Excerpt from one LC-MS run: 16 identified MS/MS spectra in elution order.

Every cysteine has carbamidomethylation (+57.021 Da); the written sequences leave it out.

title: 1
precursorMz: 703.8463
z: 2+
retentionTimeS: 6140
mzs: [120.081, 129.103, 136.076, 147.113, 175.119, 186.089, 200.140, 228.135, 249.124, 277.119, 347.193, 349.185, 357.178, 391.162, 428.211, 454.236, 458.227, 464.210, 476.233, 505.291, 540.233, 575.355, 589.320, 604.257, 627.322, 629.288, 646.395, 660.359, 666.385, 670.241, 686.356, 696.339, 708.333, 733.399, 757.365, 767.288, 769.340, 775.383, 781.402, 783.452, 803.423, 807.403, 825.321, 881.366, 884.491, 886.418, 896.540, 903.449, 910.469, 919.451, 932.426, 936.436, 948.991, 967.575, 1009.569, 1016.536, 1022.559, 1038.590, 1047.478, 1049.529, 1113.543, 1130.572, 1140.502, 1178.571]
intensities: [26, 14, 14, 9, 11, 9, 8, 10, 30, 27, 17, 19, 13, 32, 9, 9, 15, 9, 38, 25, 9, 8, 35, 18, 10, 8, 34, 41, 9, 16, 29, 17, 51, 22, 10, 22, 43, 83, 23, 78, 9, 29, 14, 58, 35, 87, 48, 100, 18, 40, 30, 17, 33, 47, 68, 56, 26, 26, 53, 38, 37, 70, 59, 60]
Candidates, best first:
  FENLQDAIEAEK 99%
Chemical formula: C61H95N15O23
Explained peaks:
Imm-F: 120.081
y1-H2O+: 129.103
y1+: 147.113
a2+: 249.124
b2+: 277.119
y3+: 347.193
internal ENL: 357.178
b3+: 391.162
internal LQDA: 428.211
y4-H2O+: 458.227
y4+: 476.233
y5+: 589.320
y6+: 660.359
y7+: 775.383
y8-NH3+: 886.418
y8+: 903.449
y9+: 1016.536
y10+: 1130.572

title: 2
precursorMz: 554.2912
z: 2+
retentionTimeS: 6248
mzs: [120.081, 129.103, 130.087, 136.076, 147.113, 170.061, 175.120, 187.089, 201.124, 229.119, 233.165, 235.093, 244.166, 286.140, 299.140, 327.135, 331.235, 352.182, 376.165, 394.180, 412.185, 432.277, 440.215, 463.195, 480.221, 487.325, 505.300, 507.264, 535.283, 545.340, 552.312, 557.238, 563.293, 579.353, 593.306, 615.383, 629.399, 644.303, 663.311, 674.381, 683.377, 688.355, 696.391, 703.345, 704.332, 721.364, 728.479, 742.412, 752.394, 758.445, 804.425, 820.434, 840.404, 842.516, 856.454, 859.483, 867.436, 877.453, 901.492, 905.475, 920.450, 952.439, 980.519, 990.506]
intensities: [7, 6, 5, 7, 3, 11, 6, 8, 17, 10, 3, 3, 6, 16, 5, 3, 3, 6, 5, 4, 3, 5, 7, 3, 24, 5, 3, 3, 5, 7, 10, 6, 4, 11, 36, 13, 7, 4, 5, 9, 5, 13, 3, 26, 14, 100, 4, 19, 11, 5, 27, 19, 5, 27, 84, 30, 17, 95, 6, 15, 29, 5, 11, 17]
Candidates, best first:
  TTYYFTLAK 90%
Chemical formula: C54H78N10O15
Explained peaks:
Imm-F: 120.081
y1-H2O+: 129.103
y1-NH3+: 130.087
Imm-Y: 136.076
y1+: 147.113
y2-NH3+: 201.124
y3+: 331.235
y4+: 432.277
y5+: 579.353
y6+: 742.412
y7+: 905.475

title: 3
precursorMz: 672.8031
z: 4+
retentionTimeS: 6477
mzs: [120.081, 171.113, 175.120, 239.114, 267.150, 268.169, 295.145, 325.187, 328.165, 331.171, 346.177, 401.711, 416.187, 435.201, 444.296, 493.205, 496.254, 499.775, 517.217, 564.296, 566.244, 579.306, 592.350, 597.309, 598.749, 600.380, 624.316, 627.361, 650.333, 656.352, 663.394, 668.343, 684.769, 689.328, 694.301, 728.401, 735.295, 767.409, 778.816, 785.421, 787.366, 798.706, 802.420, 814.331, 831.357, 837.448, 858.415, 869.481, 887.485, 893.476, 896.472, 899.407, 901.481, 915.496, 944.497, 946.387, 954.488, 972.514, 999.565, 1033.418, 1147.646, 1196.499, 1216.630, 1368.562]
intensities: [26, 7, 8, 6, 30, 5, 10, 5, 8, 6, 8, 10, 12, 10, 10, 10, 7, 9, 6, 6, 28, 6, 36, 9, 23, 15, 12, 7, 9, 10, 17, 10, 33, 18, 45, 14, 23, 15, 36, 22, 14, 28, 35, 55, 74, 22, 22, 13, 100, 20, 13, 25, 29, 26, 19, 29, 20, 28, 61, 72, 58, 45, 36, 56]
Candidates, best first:
  FFTLGSHTAVASTGDYSDHQMMER 99%
Chemical formula: C115H170N32O39S2
Explained peaks:
Imm-F: 120.081
y1+: 175.120
a2+: 267.150
b2+: 295.145
y6++: 416.187
y3+: 435.201
y8++: 517.217
y4+: 566.244
y9++: 598.749
y11++: 684.769
y5+: 694.301
y12++: 735.295
y13++: 778.816
y14++: 814.331
y6+: 831.357
y7+: 946.387
y8+: 1033.418
y9+: 1196.499

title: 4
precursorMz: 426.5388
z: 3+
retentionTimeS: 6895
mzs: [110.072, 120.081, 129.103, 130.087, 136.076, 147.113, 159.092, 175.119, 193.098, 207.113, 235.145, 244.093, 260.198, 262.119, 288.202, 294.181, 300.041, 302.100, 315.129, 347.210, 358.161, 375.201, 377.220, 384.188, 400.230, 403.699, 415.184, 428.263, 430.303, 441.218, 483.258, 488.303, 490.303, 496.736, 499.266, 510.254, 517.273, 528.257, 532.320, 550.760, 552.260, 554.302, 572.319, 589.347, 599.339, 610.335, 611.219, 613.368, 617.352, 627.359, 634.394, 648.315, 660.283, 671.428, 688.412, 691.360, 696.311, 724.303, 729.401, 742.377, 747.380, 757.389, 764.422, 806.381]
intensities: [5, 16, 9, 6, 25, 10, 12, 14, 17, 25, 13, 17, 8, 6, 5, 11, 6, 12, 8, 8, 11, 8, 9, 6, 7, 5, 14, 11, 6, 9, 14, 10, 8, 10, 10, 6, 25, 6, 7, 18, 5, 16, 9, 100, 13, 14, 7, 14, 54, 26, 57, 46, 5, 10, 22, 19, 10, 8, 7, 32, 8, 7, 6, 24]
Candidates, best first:
  IGDWDHLM(+15.99)FK 99%
Chemical formula: C59H84N14O16S
Explained peaks:
Imm-H: 110.072
Imm-F: 120.081
y1-H2O+: 129.103
y1-NH3+: 130.087
y1+: 147.113
Imm-W: 159.092
y2+: 294.181
y3-CH4SO+: 377.220
y6++: 403.699
y3+: 441.218
y4-CH4SO+: 490.303
y7++: 496.736
y4+: 554.302
y5-CH4SO+: 627.359
y5+: 691.360
a6+: 696.311
b6+: 724.303
y6+: 806.381

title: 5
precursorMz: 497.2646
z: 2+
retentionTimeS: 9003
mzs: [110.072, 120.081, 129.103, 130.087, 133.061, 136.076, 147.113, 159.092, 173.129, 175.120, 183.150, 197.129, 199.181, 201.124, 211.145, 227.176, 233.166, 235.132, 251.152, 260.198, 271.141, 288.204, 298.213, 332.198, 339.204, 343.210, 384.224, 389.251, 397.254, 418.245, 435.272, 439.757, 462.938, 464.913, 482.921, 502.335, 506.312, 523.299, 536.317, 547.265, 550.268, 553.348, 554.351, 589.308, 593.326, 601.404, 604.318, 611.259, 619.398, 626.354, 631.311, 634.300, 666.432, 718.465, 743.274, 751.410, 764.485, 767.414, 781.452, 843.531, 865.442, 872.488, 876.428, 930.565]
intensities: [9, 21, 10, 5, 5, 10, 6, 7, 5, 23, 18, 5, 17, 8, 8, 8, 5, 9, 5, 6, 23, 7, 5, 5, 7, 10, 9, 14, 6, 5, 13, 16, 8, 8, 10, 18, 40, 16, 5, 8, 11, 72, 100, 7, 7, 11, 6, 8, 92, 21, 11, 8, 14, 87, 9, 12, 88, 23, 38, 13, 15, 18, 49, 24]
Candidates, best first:
  DCVIAFLR 99%
Chemical formula: C44H72N12O12S
Explained peaks:
Imm-F: 120.081
y1+: 175.120
y2+: 288.204
internal IAF: 332.198
y3-NH3+: 418.245
y3+: 435.272
y7++: 439.757
y4+: 506.312
y5+: 619.398
y6+: 718.465

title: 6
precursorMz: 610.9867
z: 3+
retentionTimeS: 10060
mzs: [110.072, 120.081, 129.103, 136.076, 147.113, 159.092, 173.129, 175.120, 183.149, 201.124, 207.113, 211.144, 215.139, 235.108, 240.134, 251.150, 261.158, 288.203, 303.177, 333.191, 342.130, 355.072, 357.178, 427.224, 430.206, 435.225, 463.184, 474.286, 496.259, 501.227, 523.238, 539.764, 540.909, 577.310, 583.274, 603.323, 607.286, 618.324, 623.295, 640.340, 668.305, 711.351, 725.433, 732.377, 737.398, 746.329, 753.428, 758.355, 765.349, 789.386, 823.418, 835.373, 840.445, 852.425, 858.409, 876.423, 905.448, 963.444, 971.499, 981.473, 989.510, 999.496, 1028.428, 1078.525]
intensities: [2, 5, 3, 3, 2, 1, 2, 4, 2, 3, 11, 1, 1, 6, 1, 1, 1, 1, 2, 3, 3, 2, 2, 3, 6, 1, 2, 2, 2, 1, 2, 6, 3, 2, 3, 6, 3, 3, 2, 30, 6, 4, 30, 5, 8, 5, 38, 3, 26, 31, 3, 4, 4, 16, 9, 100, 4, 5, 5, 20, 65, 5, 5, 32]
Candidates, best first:
  DASRPLLPEDIQYWK 99%
Chemical formula: C84H127N21O25
Explained peaks:
y1-H2O+: 129.103
Imm-Y: 136.076
y1+: 147.113
Imm-W: 159.092
y2+: 333.191
internal PED: 342.130
internal DIQ: 357.178
b4+: 430.206
y3+: 496.259
y8++: 539.764
internal PEDIQ: 583.274
y4-NH3+: 607.286
b6+: 640.340
a7+: 725.433
y5+: 737.398
b7+: 753.428
y6+: 852.425
y7-H2O+: 963.444
y7+: 981.473
y8+: 1078.525

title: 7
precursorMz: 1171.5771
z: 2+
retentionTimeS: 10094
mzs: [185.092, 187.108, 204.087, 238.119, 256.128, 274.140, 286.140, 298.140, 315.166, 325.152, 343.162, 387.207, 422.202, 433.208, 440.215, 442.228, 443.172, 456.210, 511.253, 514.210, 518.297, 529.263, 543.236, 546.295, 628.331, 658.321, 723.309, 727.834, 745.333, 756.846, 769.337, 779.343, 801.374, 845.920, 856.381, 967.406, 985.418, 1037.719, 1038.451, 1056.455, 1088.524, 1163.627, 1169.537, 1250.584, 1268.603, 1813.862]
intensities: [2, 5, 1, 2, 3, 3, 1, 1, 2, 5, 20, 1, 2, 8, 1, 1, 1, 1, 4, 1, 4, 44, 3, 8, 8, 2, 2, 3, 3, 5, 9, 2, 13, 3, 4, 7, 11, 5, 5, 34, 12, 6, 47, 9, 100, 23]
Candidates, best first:
  FGIDIPKDDSPESEALVPSASPA 90%
Chemical formula: C103H160N24O38
Explained peaks:
y2+: 187.108
y3-H2O+: 256.128
y3+: 274.140
internal GID: 286.140
internal PSAS: 343.162
b4+: 433.208
internal PSASP: 440.215
internal PKDD: 456.210
y6-H2O+: 511.253
a5+: 518.297
y6+: 529.263
b5+: 546.295
y7+: 628.331
b14-H2O++: 756.846
b15++: 801.374
b10+: 1088.524

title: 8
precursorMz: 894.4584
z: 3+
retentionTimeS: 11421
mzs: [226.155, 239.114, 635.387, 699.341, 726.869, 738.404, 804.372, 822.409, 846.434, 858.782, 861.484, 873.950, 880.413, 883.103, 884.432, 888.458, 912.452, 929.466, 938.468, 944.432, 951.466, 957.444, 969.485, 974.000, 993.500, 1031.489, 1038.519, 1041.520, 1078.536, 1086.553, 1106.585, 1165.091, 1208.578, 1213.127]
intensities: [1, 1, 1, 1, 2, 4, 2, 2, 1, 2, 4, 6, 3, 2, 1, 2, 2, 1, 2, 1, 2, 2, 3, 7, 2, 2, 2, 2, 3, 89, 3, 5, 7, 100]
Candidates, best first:
  QQPGVPQAEGVDREETVPELLSFR 90%
Chemical formula: C116H185N33O40
Explained peaks:
b2-H2O+: 239.114
y5+: 635.387
y12++: 738.404
y7+: 861.484
y15++: 873.950
prec-H2O+++: 888.458
y16-H2O++: 929.466
y16++: 938.468
y17++: 974.000
y19++: 1086.553
y22++: 1213.127

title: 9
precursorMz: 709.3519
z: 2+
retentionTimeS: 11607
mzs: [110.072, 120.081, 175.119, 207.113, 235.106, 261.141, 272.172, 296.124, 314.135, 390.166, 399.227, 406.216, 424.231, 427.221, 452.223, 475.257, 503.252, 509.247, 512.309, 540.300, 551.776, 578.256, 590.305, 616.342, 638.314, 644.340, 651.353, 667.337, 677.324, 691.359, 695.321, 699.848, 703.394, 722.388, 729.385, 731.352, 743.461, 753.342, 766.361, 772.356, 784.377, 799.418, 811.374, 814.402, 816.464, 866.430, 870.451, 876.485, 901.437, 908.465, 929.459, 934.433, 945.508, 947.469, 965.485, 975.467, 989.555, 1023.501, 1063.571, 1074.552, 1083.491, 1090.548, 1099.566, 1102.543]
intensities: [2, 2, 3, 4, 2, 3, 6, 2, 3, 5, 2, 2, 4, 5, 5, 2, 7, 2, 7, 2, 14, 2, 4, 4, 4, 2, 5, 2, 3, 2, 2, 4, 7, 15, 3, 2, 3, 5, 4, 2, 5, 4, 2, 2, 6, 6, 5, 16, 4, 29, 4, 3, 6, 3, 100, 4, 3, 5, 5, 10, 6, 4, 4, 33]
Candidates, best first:
  EDVEEILQWTR 90%
Chemical formula: C62H96N16O22
Explained peaks:
y1+: 175.119
y4+: 590.305
y5+: 703.394
y6+: 816.464
y7+: 945.508
y8+: 1074.552

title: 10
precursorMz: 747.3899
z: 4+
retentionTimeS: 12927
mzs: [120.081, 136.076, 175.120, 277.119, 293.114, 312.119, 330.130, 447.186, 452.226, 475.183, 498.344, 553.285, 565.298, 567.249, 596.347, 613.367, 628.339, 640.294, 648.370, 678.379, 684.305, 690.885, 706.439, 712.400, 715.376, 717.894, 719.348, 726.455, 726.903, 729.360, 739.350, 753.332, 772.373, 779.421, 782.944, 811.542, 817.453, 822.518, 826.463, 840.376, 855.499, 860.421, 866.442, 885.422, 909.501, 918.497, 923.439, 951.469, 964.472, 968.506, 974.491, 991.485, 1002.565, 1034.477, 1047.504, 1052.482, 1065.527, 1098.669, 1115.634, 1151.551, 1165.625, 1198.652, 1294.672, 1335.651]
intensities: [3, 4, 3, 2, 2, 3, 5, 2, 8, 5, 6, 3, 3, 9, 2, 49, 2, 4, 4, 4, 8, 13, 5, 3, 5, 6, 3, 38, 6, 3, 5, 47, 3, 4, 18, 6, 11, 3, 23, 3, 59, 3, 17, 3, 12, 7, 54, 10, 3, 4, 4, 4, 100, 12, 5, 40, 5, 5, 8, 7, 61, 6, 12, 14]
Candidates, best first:
  KRQPVGLNLTTGDALSPSVEGIWDNYR 90%
Chemical formula: C131H208N38O42
Explained peaks:
Imm-Y: 136.076
y1+: 175.120
y3+: 452.226
y4+: 567.249
b11-NH3++: 596.347
b13++: 690.885
b14-NH3++: 717.894
y5+: 753.332
b15++: 782.944
b16-H2O++: 817.453
b16++: 826.463
b18-H2O++: 909.501
b18++: 918.497
y7+: 923.439
y8-H2O+: 1034.477
y19++: 1047.504
y8+: 1052.482
y9+: 1151.551
y11+: 1335.651

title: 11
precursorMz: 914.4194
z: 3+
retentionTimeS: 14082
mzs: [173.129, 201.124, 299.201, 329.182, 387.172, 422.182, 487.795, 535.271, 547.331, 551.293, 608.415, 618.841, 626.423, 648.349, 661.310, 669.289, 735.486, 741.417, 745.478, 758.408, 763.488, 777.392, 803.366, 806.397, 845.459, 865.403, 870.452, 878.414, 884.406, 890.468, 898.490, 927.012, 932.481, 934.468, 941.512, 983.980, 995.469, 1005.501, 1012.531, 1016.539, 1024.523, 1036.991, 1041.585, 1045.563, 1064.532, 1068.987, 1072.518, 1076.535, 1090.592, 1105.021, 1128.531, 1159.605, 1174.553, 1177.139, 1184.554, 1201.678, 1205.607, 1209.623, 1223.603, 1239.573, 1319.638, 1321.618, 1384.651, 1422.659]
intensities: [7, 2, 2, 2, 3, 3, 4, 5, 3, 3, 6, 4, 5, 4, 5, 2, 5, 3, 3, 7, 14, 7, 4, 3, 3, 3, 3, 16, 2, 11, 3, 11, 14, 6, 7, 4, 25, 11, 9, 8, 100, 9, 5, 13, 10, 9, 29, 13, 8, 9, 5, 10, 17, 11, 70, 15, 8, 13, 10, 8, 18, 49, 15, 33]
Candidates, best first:
  SIEGFAM(+15.99)YAGYLTHCPYNVNVYR 90%
Chemical formula: C124H177N31O36S2
Explained peaks:
a2+: 173.129
b2+: 201.124
y4+: 551.293
y10++: 661.310
y14++: 878.414
y16++: 995.469
y8+: 1024.523
y17-CH4SO++: 1036.991
y17++: 1068.987
y9+: 1184.554
y10+: 1321.618
y11+: 1422.659

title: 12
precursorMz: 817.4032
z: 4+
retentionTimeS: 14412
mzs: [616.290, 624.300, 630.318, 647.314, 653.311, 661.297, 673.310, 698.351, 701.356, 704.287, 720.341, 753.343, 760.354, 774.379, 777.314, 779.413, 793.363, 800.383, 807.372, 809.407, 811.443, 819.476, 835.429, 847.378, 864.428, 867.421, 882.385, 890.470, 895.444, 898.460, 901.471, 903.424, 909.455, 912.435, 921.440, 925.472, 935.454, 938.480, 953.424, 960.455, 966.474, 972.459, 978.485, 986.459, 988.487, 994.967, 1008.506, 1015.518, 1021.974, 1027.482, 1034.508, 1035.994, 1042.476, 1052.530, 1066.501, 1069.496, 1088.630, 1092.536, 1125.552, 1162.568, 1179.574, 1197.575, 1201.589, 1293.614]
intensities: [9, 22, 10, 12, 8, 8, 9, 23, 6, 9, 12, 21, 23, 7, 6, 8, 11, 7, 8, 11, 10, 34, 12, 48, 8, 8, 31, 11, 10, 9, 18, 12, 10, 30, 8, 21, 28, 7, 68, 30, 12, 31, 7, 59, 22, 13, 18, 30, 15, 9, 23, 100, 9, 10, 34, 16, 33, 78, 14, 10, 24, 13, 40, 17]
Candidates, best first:
  QPSHEVLECALQTHPNFVIIAEEYGAADK 90%
Chemical formula: C144H220N38O47S
Explained peaks:
y6+: 624.300
b6-NH3+: 661.297
y7+: 753.343
b7-NH3+: 774.379
b14-NH3++: 807.372
b15++: 864.428
y8+: 882.385
b8-NH3+: 903.424
b16-H2O++: 912.435
b16++: 921.440
y9+: 953.424
b17-NH3++: 986.459
b17++: 994.967
b18-NH3++: 1035.994
y10+: 1066.501
b19-NH3++: 1092.536
y11-NH3+: 1162.568
y11+: 1179.574

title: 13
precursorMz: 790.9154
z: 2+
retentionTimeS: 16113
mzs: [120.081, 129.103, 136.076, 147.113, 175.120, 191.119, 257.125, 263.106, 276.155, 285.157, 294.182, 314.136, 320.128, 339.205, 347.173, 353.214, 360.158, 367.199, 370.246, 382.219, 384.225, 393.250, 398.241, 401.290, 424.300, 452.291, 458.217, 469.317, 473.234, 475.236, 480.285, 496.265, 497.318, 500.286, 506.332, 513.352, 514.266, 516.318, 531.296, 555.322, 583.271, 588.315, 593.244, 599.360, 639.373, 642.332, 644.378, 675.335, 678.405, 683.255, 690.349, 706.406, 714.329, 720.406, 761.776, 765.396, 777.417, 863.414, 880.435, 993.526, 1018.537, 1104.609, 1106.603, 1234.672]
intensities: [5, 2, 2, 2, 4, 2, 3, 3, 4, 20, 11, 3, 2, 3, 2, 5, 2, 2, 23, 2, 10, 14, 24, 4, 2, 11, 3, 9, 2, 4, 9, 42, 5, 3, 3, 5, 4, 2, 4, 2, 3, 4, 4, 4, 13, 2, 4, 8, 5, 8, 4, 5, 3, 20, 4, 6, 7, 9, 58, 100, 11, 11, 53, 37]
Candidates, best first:
  AFQQIICGFDILR 99%
Chemical formula: C72H113N19O19S
Explained peaks:
Imm-F: 120.081
y1+: 175.120
a2+: 191.119
internal QQ: 257.125
internal FD: 263.106
internal GFD: 320.128
b3+: 347.173
y3+: 401.290
b4+: 475.236
y4+: 516.318
b5+: 588.315
y6+: 720.406
y7-NH3+: 863.414
y7+: 880.435
y8+: 993.526
y9+: 1106.603
y10+: 1234.672

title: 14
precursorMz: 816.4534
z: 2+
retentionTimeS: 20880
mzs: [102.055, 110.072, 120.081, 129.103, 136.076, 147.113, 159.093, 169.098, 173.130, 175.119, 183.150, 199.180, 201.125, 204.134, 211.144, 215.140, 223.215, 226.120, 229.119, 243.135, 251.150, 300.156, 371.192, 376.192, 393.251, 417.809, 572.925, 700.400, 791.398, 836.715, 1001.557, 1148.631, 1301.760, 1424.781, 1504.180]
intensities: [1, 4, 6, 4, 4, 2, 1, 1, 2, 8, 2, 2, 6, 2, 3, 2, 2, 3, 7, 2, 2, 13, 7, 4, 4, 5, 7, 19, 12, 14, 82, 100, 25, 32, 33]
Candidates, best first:
  DLAALFTSLPLSLDR 99%
Chemical formula: C74H122N18O23
Explained peaks:
Imm-F: 120.081
y1+: 175.119
internal LP-CO: 183.150
a2+: 201.125
internal LP: 211.144
b2+: 229.119
b3+: 300.156
b4+: 371.192
y6+: 700.400
y9+: 1001.557
y10+: 1148.631

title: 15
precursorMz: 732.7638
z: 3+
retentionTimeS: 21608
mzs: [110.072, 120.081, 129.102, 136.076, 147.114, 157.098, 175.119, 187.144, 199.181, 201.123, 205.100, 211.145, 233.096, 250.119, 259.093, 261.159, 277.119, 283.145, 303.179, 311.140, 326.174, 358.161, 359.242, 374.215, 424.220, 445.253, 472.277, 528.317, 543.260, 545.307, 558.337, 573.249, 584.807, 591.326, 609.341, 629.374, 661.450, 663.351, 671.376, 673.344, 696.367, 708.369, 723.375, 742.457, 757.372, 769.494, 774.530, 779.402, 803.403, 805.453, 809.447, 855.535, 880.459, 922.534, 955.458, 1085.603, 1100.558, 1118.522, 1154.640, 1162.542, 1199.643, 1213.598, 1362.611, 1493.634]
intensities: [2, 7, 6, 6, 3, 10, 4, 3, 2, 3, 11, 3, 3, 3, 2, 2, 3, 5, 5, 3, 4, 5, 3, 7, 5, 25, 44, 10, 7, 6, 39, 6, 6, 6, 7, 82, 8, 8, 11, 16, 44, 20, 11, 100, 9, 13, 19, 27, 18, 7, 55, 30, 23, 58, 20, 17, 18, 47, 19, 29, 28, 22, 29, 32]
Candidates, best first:
  KIPIFGICLGNQLLALAAGAR 90%
Chemical formula: C100H170N28O25S
Explained peaks:
Imm-F: 120.081
y1+: 175.119
y3+: 303.179
y4+: 374.215
y5+: 445.253
internal PIFGI: 528.317
y6+: 558.337
y7+: 629.374
b12++: 671.376
y8+: 742.457
b7+: 769.494
y9+: 855.535

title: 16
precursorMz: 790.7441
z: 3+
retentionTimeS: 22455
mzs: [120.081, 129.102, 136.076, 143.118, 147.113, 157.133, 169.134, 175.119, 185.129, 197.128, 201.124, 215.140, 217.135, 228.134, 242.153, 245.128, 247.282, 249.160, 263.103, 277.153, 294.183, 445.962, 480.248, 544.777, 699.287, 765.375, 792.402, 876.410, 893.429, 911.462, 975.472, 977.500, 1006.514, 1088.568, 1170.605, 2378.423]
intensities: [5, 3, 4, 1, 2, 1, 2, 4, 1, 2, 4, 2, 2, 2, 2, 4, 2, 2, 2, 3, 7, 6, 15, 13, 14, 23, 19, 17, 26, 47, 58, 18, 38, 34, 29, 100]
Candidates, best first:
  QRDPFSPFLLYLQDAVGEFK 90%
Chemical formula: C112H164N26O31
Explained peaks:
Imm-F: 120.081
y1-H2O+: 129.102
Imm-Y: 136.076
y1+: 147.113
internal PF-CO: 217.135
internal AVG: 228.134
internal LQ: 242.153
internal PF: 245.128
y2-NH3+: 277.153
y2+: 294.183
y4+: 480.248
b9++: 544.777
y7+: 765.375
y8-NH3+: 876.410
y8+: 893.429
b8+: 975.472
y17-NH3++: 977.500
y9+: 1006.514
b9+: 1088.568

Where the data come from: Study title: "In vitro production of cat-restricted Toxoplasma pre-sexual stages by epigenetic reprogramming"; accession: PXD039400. Species in the dataset: Homo sapiens and Toxoplasma gondii RH. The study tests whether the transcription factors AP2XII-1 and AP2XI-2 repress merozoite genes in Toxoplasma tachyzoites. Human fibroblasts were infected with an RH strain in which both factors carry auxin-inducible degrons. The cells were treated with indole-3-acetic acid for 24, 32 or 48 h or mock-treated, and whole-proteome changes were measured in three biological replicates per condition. Proteolysis was carried out with trypsin. Measurements were performed with Q Exactive HF as the instrument.